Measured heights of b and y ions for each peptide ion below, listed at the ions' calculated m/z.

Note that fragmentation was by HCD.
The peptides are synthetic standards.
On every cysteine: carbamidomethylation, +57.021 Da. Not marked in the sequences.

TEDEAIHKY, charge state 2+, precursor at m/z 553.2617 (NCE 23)
182.081,0.21 [y1];231.098,0.58 [b2];310.176,0.24 [y2];346.124,0.13 [b3];
438.217,0.24 [y7^2+];447.235,0.26 [y3];462.725,0.46 [b8^2+];502.738,0.14 [y8^2+];
546.204,0.09 [b5];560.319,0.10 [y4];631.356,0.12 [y5];659.288,0.08 [b6];
760.399,0.17 [y6];796.347,0.27 [b7];875.426,1.00 [y7];924.442,0.21 [b8]

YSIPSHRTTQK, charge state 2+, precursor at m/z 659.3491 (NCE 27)
147.113,0.03 [y1];251.103,0.15 [b2];275.171,0.02 [y2];364.187,0.02 [b3];
477.759,1.00 [y8^2+];534.301,0.22 [y9^2+];577.817,0.10 [y10^2+];586.296,0.08 [b10^2+];
633.368,0.04 [y5];770.427,0.02 [y6];857.459,0.05 [y7];954.512,0.69 [y8];
1043.527,0.04 [b9];1067.596,0.01 [y9]

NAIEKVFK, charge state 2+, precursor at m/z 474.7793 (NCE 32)
147.113,0.31 [y1];186.087,0.65 [b2];294.181,0.45 [y2];299.171,0.25 [b3];
382.239,0.18 [y6^2+];393.250,0.33 [y3];417.758,0.33 [y7^2+];428.214,0.06 [b4];
521.345,0.29 [y4];556.309,0.02 [b5];650.387,0.91 [y5];655.377,0.11 [b6];
763.471,1.00 [y6];802.446,0.06 [b7];834.508,0.24 [y7]

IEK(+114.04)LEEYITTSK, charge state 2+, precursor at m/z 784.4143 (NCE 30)
147.113,0.11 [y1];234.145,0.32 [y2];243.134,0.27 [b2];335.193,0.33 [y3];
436.240,0.67 [y4];485.272,0.79 [b3];549.324,0.25 [y5];598.356,0.15 [b4];
663.351,0.68 [y10^2+];712.388,0.28 [y6];727.398,0.19 [b5];727.872,0.23 [y11^2+];
841.430,0.38 [y7];856.441,0.04 [b6];970.473,1.00 [y8];1019.504,0.08 [b7];
1083.557,0.91 [y9];1132.589,0.07 [b8];1233.636,0.02 [b9];1325.695,0.23 [y10];
1454.737,0.05 [y11]

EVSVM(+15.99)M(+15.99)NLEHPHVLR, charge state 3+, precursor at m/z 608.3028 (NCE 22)
175.119,0.02 [y1];229.118,0.14 [b2];288.203,0.02 [y2];311.195,0.04 [y5^2+];
316.150,0.02 [b3];379.725,0.06 [y6^2+];415.219,0.01 [b4];444.246,0.03 [y7^2+];
500.788,0.05 [y8^2+];557.809,0.08 [y9^2+];621.383,0.06 [y5];631.327,0.24 [y10^2+];
704.845,0.70 [y11^2+];754.379,0.15 [y12^2+];758.442,0.02 [y6];797.895,1.00 [y13^2+]

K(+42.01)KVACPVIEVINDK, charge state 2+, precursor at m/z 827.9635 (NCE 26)
262.140,0.09 [y2];299.208,0.59 [b2];376.183,0.27 [y3];398.276,0.57 [b3];
469.313,0.22 [b4];489.267,0.24 [y4];534.299,0.10 [b9^2+];588.335,0.11 [y5];
629.344,0.39 [b5];717.378,0.13 [y6];742.911,0.10 [y13^2+];830.462,0.13 [y7];
1026.583,0.90 [y9];1067.592,0.11 [b9];1166.660,0.12 [b10];1186.614,0.44 [y10];
1257.651,1.00 [y11];1279.744,0.13 [b11];1356.719,0.62 [y12]

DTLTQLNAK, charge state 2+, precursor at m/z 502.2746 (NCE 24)
147.113,0.04 [y1];217.082,0.35 [b2];218.150,0.04 [y2];330.166,0.07 [b3];
332.193,0.11 [y3];337.695,0.04 [y6^2+];394.237,0.22 [y7^2+];431.214,0.08 [b4];
444.761,0.02 [y8^2+];445.277,0.17 [y4];559.272,0.01 [b5];573.336,0.30 [y5];
672.356,0.02 [b6];674.383,1.00 [y6];787.467,0.56 [y7];857.436,0.01 [b8]

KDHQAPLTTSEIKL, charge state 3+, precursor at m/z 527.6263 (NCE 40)
132.102,0.14 [y1];191.098,0.08 [b3^2+];244.129,0.10 [b2];255.127,0.27 [b4^2+];
260.197,1.00 [y2];290.646,0.35 [b5^2+];339.172,0.67 [b6^2+];373.281,0.27 [y3];
381.188,0.27 [b3];395.714,0.12 [b7^2+];446.238,0.06 [b8^2+];502.324,0.06 [y4];
509.247,0.20 [b4];580.284,0.84 [b5];589.356,0.24 [y5];677.337,0.08 [b6];
690.403,0.22 [y6];790.421,0.18 [b7];791.451,0.31 [y7];891.468,0.04 [b8];
904.535,0.06 [y8];1001.588,0.06 [y9];1208.591,0.02 [b11]